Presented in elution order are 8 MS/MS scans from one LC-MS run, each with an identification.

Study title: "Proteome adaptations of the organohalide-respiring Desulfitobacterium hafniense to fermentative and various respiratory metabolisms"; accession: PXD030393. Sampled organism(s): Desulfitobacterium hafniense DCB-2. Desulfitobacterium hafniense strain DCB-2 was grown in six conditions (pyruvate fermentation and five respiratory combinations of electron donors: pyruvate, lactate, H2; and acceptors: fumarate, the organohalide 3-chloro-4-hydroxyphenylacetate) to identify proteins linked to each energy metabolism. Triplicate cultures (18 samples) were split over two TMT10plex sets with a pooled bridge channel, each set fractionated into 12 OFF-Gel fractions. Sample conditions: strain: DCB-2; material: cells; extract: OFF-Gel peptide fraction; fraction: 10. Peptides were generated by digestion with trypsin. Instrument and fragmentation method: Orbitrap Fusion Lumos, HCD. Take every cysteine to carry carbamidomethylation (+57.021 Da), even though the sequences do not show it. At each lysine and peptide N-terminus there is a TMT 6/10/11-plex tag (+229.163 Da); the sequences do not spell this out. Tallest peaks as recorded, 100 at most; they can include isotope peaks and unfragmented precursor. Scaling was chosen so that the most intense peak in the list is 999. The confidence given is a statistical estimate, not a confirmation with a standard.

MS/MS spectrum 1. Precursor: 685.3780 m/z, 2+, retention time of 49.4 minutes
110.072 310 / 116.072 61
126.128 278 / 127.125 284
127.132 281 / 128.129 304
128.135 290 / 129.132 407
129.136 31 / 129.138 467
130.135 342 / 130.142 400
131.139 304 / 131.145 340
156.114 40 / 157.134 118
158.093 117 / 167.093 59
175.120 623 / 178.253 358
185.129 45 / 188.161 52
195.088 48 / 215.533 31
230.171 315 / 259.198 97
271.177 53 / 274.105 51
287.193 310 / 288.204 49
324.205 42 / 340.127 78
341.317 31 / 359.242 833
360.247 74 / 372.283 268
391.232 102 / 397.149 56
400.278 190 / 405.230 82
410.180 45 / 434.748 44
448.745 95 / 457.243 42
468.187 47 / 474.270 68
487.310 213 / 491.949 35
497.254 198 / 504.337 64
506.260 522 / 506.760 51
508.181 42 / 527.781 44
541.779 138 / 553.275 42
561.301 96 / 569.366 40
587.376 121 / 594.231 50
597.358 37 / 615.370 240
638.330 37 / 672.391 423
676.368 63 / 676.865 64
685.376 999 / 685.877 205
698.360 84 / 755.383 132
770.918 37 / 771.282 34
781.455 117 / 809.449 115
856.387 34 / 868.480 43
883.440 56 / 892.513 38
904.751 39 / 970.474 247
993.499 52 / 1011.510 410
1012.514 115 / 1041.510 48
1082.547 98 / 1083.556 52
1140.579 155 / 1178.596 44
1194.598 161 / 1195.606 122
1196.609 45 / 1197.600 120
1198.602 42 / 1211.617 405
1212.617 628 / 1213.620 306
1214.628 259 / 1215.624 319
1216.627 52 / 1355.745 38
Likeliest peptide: GISQGHSDALR
Confidence: high
Next best: none found
Modifications: only the fixed ones
Monoisotopic mass: 1368.7313 Da
Matched intensity: 76%
Cleavages seen: 10 of 10
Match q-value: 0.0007
Organism: Desulfitobacterium hafniense
Peaks accounted for: 175.120 y1, 288.204 y2, 359.242 y3, 474.270 y4, 561.301 y5, 698.360 y6, 755.383 y7, 883.440 y8, 970.474 y9, 287.193 b1, 400.278 b2, 487.310 b3, 615.370 b4, 672.391 b5, 809.449 b6, 405.230 b6^2, 448.745 b7^2, 1011.510 b8, 506.260 b8^2, 1082.547 b9, 541.779 b9^2, 158.093 y1-NH3, 271.177 y2-NH3, 457.243 y4-NH3, 597.358 b4-H2O, 993.499 b8-H2O, 497.254 b8-H2O^2, 1178.596 b10-NH3, 259.198 a1, 372.283 a2, 587.376 a4, 781.455 a6, 676.368 precursor-H2O^2, 676.865 precursor-NH3^2, 685.376 precursor^2, 157.134 int(AL-CO), 167.093 int(GH-CO), 185.129 int(AL), 195.088 int(GH), 274.105 int(SDA), 340.127 int(HSD), 397.149 int(GHSD), 410.180 int(SQGH), 110.072 imm(H), 230.171 tag ion, 126.128 reporter ion, 127.125 reporter ion, 127.132 reporter ion, 128.129 reporter ion, 128.135 reporter ion, 129.132 reporter ion, 129.136 reporter ion, 129.138 reporter ion, 130.135 reporter ion, 130.142 reporter ion, 131.139 reporter ion, 131.145 reporter ion, 360.247 y3 M+1, 506.760 b8^2 M+1, 685.877 precursor^2 M+1, 1012.514 b8 M+1, 1083.556 b9 M+1

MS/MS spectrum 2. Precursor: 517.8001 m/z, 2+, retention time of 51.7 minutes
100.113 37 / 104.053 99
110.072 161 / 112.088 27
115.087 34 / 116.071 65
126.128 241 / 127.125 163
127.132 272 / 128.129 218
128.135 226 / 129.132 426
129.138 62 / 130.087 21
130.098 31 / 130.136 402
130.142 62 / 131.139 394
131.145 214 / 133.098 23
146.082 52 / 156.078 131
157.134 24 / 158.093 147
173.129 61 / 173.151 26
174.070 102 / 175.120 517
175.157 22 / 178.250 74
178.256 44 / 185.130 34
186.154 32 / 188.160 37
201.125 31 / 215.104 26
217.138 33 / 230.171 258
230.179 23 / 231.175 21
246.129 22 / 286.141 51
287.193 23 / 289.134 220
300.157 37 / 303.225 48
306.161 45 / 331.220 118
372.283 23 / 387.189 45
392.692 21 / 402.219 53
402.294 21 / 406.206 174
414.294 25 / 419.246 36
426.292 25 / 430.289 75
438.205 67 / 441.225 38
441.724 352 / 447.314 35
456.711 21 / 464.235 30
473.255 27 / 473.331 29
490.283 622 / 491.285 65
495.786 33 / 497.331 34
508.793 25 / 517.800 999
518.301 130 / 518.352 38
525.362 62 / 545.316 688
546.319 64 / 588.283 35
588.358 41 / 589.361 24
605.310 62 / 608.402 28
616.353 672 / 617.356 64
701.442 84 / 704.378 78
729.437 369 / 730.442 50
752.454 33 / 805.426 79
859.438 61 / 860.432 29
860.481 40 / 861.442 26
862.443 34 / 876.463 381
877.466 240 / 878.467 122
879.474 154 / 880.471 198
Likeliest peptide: TVDALMR
Confidence: high
Next best: none found
Modifications: only the fixed ones
Monoisotopic mass: 1033.5793 Da
Matched intensity: 71%
Cleavages seen: 6 of 6
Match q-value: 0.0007
Organism: Desulfitobacterium hafniense
Peaks accounted for: 175.120 y1, 306.161 y2, 419.246 y3, 490.283 y4, 605.310 y5, 704.378 y6, 331.220 b1, 430.289 b2, 545.316 b3, 616.353 b4, 729.437 b5, 860.481 b6, 158.093 y1-NH3, 289.134 y2-NH3, 402.219 y3-NH3, 473.255 y4-NH3, 588.283 y5-NH3, 303.225 a1, 402.294 a2, 588.358 a4, 701.442 a5, 508.793 precursor-H2O^2, 517.800 precursor^2, 157.134 int(AL-CO), 185.130 int(AL), 215.104 int(VD), 286.141 int(VDA), 300.157 int(DAL), 104.053 imm(M), 112.088 imm(R-NH3), 230.171 tag ion, 126.128 reporter ion, 127.125 reporter ion, 127.132 reporter ion, 128.129 reporter ion, 128.135 reporter ion, 129.132 reporter ion, 129.138 reporter ion, 130.136 reporter ion, 130.142 reporter ion, 131.139 reporter ion, 131.145 reporter ion, 231.175 tag ion M+1, 491.285 y4 M+1, 518.301 precursor^2 M+1, 546.319 b3 M+1, 589.361 a4 M+1, 617.356 b4 M+1, 730.442 b5 M+1

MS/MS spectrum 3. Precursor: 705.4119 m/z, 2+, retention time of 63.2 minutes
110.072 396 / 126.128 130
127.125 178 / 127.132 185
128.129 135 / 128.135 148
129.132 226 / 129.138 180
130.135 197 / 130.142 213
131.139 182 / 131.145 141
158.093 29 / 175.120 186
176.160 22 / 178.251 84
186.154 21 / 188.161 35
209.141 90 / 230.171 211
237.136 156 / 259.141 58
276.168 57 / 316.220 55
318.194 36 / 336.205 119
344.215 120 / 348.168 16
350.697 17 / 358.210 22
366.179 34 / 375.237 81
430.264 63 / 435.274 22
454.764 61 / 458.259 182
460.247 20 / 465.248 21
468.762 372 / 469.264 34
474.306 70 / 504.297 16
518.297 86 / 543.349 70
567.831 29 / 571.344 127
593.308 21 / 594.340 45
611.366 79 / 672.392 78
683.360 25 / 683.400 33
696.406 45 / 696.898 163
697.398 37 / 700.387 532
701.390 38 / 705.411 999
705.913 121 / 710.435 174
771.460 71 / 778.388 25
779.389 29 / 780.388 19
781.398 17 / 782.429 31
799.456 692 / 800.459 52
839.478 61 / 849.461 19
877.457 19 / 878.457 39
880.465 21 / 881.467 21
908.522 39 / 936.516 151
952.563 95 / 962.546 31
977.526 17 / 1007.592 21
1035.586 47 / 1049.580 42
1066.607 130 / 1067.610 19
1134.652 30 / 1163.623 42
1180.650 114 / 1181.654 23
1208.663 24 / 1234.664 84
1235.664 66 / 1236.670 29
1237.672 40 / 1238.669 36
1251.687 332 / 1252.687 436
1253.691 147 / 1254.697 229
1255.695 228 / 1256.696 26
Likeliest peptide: NNLEVHVVTR
Confidence: high
Next best: none found
Modifications: only the fixed ones
Monoisotopic mass: 1408.7990 Da
Matched intensity: 77%
Cleavages seen: 9 of 9
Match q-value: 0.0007
Organism: Desulfitobacterium hafniense
Peaks accounted for: 175.120 y1, 276.168 y2, 375.237 y3, 474.306 y4, 611.366 y5, 710.435 y6, 839.478 y7, 952.563 y8, 1066.607 y9, 344.215 b1, 458.259 b2, 571.344 b3, 700.387 b4, 799.456 b5, 936.516 b6, 468.762 b6^2, 1035.586 b7, 518.297 b7^2, 1134.652 b8, 567.831 b8^2, 158.093 y1-NH3, 259.141 y2-NH3, 358.210 y3-NH3, 594.340 y5-NH3, 1049.580 y9-NH3, 683.360 b4-NH3, 782.429 b5-NH3, 460.247 b6-NH3^2, 316.220 a1, 430.264 a2, 543.349 a3, 672.392 a4, 771.460 a5, 908.522 a6, 1007.592 a7, 696.406 precursor-H2O^2, 696.898 precursor-NH3^2, 705.411 precursor^2, 209.141 int(VH-CO), 237.136 int(VH), 336.205 int(VHV), 348.168 int(EVH-H2O), 366.179 int(EVH), 435.274 int(VHVV), 465.248 int(EVHV), 110.072 imm(H), 230.171 tag ion, 126.128 reporter ion, 127.125 reporter ion, 127.132 reporter ion, 128.129 reporter ion, 128.135 reporter ion, 129.132 reporter ion, 129.138 reporter ion, 130.135 reporter ion, 130.142 reporter ion, 131.139 reporter ion, 131.145 reporter ion, 469.264 b6^2 M+1, 697.398 precursor-NH3^2 M+1, 701.390 b4 M+1, 705.913 precursor^2 M+1, 800.459 b5 M+1, 1067.610 y9 M+1

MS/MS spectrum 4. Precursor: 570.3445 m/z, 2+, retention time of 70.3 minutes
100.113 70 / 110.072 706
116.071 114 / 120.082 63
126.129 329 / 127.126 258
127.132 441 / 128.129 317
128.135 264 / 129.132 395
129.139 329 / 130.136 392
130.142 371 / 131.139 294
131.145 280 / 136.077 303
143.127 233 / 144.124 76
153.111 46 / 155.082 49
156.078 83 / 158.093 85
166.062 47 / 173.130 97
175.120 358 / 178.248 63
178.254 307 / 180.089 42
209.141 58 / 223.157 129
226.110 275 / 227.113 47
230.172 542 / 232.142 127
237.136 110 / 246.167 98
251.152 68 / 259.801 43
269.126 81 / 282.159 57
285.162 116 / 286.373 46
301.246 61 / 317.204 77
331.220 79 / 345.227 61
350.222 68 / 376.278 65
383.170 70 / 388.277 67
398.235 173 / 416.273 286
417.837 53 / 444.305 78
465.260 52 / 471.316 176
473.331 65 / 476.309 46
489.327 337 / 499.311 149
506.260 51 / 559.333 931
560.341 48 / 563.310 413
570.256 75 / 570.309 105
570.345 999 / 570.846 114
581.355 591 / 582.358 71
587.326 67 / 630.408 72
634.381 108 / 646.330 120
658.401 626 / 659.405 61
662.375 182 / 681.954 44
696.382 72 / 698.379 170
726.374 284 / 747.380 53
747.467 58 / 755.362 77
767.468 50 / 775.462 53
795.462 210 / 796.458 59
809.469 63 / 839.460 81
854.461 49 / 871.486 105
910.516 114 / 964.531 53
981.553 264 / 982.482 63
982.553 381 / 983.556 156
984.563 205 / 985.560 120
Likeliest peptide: TLDVHIGR
Confidence: high
Next best: none found
Modifications: only the fixed ones
Monoisotopic mass: 1138.6661 Da
Matched intensity: 57%
Cleavages seen: 7 of 7
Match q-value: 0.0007
Organism: Desulfitobacterium hafniense
Peaks accounted for: 175.120 y1, 232.142 y2, 345.227 y3, 581.355 y5, 696.382 y6, 809.469 y7, 331.220 b1, 444.305 b2, 559.333 b3, 658.401 b4, 795.462 b5, 398.235 b5^2, 158.093 y1-NH3, 465.260 y4-NH3, 630.408 a4, 767.468 a5, 570.345 precursor^2, 350.222 int(VHI), 110.072 imm(H), 230.172 tag ion, 126.129 reporter ion, 127.126 reporter ion, 127.132 reporter ion, 128.129 reporter ion, 128.135 reporter ion, 129.132 reporter ion, 129.139 reporter ion, 130.136 reporter ion, 130.142 reporter ion, 131.139 reporter ion, 131.145 reporter ion, 560.341 b3 M+1, 570.846 precursor^2 M+1, 582.358 y5 M+1, 659.405 b4 M+1, 796.458 b5 M+1

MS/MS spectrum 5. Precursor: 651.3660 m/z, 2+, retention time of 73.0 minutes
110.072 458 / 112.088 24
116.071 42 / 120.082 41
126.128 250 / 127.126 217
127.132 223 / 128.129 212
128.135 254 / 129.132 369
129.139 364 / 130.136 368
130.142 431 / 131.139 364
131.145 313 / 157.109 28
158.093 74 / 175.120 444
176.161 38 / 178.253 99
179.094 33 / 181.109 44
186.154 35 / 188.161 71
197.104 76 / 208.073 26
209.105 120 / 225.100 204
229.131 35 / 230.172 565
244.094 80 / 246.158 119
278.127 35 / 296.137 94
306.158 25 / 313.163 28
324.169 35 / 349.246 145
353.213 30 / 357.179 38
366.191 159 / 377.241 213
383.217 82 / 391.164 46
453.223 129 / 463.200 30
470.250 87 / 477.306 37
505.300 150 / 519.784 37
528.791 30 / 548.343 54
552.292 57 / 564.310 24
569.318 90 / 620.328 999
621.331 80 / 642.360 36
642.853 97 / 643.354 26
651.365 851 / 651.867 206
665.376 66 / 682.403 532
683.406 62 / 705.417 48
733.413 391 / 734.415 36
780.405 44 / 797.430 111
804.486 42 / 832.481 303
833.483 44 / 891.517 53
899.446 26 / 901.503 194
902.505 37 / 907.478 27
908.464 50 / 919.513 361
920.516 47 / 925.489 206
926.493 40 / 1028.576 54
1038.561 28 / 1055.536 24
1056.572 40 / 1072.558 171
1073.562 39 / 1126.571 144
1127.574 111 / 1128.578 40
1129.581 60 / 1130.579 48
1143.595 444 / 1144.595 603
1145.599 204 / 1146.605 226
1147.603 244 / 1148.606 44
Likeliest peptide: FQDIVSHAR
Confidence: high
Next best: none found
Modifications: only the fixed ones
Monoisotopic mass: 1300.7091 Da
Matched intensity: 81%
Cleavages seen: 8 of 8
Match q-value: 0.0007
Organism: Desulfitobacterium hafniense
Peaks accounted for: 175.120 y1, 246.158 y2, 383.217 y3, 470.250 y4, 569.318 y5, 682.403 y6, 797.430 y7, 925.489 y8, 377.241 b1, 505.300 b2, 620.328 b3, 733.413 b4, 832.481 b5, 919.513 b6, 1056.572 b7, 528.791 b7^2, 564.310 b8^2, 157.109 y1-H2O, 158.093 y1-NH3, 229.131 y2-NH3, 366.191 y3-NH3, 453.223 y4-NH3, 552.292 y5-NH3, 665.376 y6-NH3, 780.405 y7-NH3, 907.478 y8-H2O, 908.464 y8-NH3, 901.503 b6-H2O, 1038.561 b7-H2O, 519.784 b7-H2O^2, 349.246 a1, 477.306 a2, 705.417 a4, 804.486 a5, 891.517 a6, 1028.576 a7, 642.360 precursor-H2O^2, 642.853 precursor-NH3^2, 651.365 precursor^2, 181.109 int(HA-CO), 197.104 int(SH-CO), 209.105 int(HA), 225.100 int(SH), 244.094 int(QD), 278.127 int(SHA-H2O), 296.137 int(SHA), 306.158 int(VSH-H2O), 324.169 int(VSH), 357.179 int(QDI), 110.072 imm(H), 112.088 imm(R-NH3), 120.082 imm(F), 230.172 tag ion, 126.128 reporter ion, 127.126 reporter ion, 127.132 reporter ion, 128.129 reporter ion, 128.135 reporter ion, 129.132 reporter ion, 129.139 reporter ion, 130.136 reporter ion, 130.142 reporter ion, 131.139 reporter ion, 131.145 reporter ion, 621.331 b3 M+1, 643.354 precursor-NH3^2 M+1, 651.867 precursor^2 M+1, 683.406 y6 M+1, 734.415 b4 M+1, 833.483 b5 M+1, 902.505 b6-H2O M+1, 920.516 b6 M+1, 926.493 y8 M+1

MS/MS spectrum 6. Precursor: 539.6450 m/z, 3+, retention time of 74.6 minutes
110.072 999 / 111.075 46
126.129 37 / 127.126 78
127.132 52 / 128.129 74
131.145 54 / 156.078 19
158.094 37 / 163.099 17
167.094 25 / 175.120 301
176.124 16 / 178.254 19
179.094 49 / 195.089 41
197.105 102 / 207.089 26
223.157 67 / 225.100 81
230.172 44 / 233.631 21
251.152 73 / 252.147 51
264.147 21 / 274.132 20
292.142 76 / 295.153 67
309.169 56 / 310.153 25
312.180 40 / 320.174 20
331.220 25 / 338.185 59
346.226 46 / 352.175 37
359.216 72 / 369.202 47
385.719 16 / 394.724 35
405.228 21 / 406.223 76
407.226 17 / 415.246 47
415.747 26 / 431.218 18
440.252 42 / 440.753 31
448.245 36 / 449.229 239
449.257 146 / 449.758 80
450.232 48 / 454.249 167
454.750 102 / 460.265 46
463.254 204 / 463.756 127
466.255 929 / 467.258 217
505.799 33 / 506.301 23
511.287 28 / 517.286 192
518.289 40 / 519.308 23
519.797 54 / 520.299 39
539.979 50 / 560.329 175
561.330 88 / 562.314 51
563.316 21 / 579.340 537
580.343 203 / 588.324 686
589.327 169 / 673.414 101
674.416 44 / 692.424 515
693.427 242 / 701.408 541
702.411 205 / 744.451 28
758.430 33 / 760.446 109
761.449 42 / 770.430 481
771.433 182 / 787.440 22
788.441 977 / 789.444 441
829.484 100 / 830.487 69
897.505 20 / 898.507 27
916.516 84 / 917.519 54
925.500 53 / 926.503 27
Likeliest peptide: ETGALSHLLPGHR
Confidence: high
Next best: none found
Modifications: only the fixed ones
Monoisotopic mass: 1615.8997 Da
Matched intensity: 92%
Cleavages seen: 12 of 12
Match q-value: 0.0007
Organism: Desulfitobacterium hafniense
Peaks accounted for: 175.120 y1, 312.180 y2, 369.202 y3, 466.255 y4, 233.631 y4^2, 579.340 y5, 692.424 y6, 829.484 y7, 415.246 y7^2, 916.516 y8, 359.216 b1, 460.265 b2, 517.286 b3, 588.324 b4, 701.408 b5, 788.441 b6, 925.500 b7, 463.254 b7^2, 519.797 b8^2, 158.094 y1-NH3, 295.153 y2-NH3, 352.175 y3-NH3, 448.245 y4-H2O, 449.229 y4-NH3, 562.314 y5-NH3, 898.507 y8-H2O, 770.430 b6-H2O, 454.249 b7-H2O^2, 331.220 a1, 560.329 a4, 673.414 a5, 760.446 a6, 897.505 a7, 167.094 int(GH-CO), 195.089 int(GH), 197.105 int(SH-CO), 207.089 int(SH-H2O), 223.157 int(HL-CO), 225.100 int(SH), 251.152 int(HL), 292.142 int(PGH), 320.174 int(LSH-H2O), 338.185 int(LSH), 405.228 int(LPGH), 110.072 imm(H), 230.172 tag ion, 126.129 reporter ion, 127.126 reporter ion, 127.132 reporter ion, 128.129 reporter ion, 131.145 reporter ion, 111.075 imm(H) M+1, 176.124 y1 M+1, 415.747 y7^2 M+1, 450.232 y4-NH3 M+1, 454.750 b7-H2O^2 M+1, 463.756 b7^2 M+1, 467.258 y4 M+1, 518.289 b3 M+1, 520.299 b8^2 M+1, 561.330 a4 M+1, 563.316 y5-NH3 M+1, 580.343 y5 M+1, 589.327 b4 M+1, 674.416 a5 M+1, 693.427 y6 M+1, 702.411 b5 M+1, 761.449 a6 M+1, 771.433 b6-H2O M+1, 789.444 b6 M+1, 830.487 y7 M+1, 917.519 y8 M+1, 926.503 b7 M+1

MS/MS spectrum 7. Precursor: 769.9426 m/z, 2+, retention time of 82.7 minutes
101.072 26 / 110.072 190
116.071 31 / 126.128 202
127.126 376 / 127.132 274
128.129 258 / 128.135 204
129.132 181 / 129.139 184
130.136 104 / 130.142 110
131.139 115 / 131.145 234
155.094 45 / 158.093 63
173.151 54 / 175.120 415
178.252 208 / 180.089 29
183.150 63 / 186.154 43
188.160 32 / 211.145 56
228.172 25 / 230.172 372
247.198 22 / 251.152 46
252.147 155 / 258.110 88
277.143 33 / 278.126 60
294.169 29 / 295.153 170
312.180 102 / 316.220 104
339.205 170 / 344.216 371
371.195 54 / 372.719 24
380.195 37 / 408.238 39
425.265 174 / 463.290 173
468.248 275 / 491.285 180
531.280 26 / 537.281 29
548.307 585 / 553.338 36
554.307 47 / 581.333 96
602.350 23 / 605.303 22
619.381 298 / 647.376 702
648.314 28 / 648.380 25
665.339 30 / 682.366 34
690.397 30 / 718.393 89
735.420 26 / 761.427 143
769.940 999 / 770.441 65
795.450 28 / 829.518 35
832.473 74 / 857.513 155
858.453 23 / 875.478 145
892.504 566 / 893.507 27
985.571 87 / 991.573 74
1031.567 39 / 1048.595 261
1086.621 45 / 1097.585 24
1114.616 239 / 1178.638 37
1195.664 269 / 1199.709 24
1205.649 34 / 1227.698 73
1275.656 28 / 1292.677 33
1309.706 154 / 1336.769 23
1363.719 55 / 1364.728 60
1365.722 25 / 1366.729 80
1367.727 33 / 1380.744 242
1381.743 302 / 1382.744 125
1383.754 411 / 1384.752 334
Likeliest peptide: NFGVPLQEIHR
Confidence: high
Next best: none found
Modifications: only the fixed ones
Monoisotopic mass: 1537.8568 Da
Matched intensity: 78%
Cleavages seen: 10 of 10
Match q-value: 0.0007
Organism: Desulfitobacterium hafniense
Peaks accounted for: 175.120 y1, 312.180 y2, 425.265 y3, 554.307 y4, 682.366 y5, 795.450 y6, 892.504 y7, 991.573 y8, 1048.595 y9, 1195.664 y10, 344.216 b1, 491.285 b2, 548.307 b3, 647.376 b4, 857.513 b6, 985.571 b7, 1114.616 b8, 1227.698 b9, 158.093 y1-NH3, 294.169 y2-H2O, 295.153 y2-NH3, 408.238 y3-NH3, 537.281 y4-NH3, 665.339 y5-NH3, 875.478 y7-NH3, 1031.567 y9-NH3, 1178.638 y10-NH3, 531.280 b3-NH3, 1097.585 b8-NH3, 316.220 a1, 463.290 a2, 619.381 a4, 829.518 a6, 1086.621 a8, 1199.709 a9, 761.427 precursor-NH3^2, 769.940 precursor^2, 183.150 int(PL-CO), 211.145 int(PL), 251.152 int(IH), 258.110 int(QE), 339.205 int(PLQ), 371.195 int(LQE), 380.195 int(EIH), 468.248 int(PLQE), 581.333 int(PLQEI), 718.393 int(PLQEIH), 101.072 imm(Q), 110.072 imm(H), 230.172 tag ion, 126.128 reporter ion, 127.126 reporter ion, 127.132 reporter ion, 128.129 reporter ion, 128.135 reporter ion, 129.132 reporter ion, 129.139 reporter ion, 130.136 reporter ion, 130.142 reporter ion, 131.139 reporter ion, 131.145 reporter ion, 648.380 b4 M+1, 770.441 precursor^2 M+1, 893.507 y7 M+1

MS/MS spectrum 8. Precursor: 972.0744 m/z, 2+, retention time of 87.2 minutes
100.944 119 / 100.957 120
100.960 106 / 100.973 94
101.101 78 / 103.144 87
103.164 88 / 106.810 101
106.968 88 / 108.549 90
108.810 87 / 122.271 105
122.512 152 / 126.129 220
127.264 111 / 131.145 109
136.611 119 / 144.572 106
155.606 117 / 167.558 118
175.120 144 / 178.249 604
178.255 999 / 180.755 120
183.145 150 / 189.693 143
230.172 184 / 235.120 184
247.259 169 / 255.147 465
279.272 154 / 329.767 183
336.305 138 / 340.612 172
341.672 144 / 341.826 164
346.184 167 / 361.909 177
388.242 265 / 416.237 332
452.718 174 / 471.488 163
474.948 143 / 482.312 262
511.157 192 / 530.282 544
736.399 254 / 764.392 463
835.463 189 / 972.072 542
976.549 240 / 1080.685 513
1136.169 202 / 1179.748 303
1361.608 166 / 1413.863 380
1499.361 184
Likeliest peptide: GENPHVLVLTATPIPR
Confidence: fairly high
Next best: none found
Modifications: only the fixed ones
Monoisotopic mass: 1942.1203 Da
Matched intensity: 43%
Cleavages seen: 7 of 15
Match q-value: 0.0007
Organism: Desulfitobacterium hafniense
Peaks accounted for: 175.120 y1, 482.312 y4, 1080.685 y10, 1179.748 y11, 1413.863 y13, 416.237 b2, 530.282 b3, 764.392 b5, 976.549 b7, 255.147 y2-NH3, 388.242 a2, 736.399 a5, 972.072 precursor^2, 230.172 tag ion, 126.129 reporter ion, 131.145 reporter ion